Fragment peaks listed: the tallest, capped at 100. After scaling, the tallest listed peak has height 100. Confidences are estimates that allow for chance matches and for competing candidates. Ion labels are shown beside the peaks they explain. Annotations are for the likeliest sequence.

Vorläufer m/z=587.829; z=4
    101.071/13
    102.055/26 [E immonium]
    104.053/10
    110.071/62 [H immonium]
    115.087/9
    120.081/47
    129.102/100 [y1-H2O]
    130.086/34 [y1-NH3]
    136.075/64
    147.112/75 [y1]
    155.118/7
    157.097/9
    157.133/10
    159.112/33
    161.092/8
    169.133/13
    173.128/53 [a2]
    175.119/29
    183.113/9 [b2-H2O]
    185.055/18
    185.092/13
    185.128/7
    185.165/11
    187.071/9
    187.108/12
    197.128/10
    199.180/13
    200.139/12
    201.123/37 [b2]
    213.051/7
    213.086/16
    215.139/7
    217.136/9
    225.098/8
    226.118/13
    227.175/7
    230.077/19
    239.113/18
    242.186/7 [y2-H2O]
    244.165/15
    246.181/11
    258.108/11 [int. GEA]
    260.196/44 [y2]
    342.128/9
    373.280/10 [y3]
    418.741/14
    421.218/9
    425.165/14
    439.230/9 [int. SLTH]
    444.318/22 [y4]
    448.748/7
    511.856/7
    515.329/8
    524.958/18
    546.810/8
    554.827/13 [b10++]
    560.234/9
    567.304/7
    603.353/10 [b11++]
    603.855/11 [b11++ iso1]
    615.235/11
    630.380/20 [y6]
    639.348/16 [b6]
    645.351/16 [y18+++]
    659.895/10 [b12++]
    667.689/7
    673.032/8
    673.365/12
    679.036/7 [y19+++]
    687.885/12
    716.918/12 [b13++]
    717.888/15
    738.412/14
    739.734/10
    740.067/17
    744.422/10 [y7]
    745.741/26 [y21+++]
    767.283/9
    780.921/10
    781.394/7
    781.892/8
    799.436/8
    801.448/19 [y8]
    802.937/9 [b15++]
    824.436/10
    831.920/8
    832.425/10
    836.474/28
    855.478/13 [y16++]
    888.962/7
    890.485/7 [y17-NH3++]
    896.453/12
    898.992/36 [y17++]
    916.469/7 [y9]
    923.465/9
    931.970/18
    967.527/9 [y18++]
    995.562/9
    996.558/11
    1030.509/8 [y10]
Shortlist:
  ISLTHSLTRVPINDGNGEAILK (confidence 99%)
PTMs: none; Calculated mass: 2347.2860 Da; Explained intensity: 47%; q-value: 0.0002; Protein: Complement C3 (C3, Q2UVX4); Residues: 281-302; Taxon: Bos taurus

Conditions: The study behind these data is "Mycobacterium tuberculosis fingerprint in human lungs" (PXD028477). Species listed for the study: Homo sapiens and Mycobacterium tuberculosis H37Rv. Recorded for this sample: material: exhaled breath condensate; extract: total protein, trypsin digest. The peptides result from digestion with trypsin. The spectra were recorded on Q Exactive HF-X.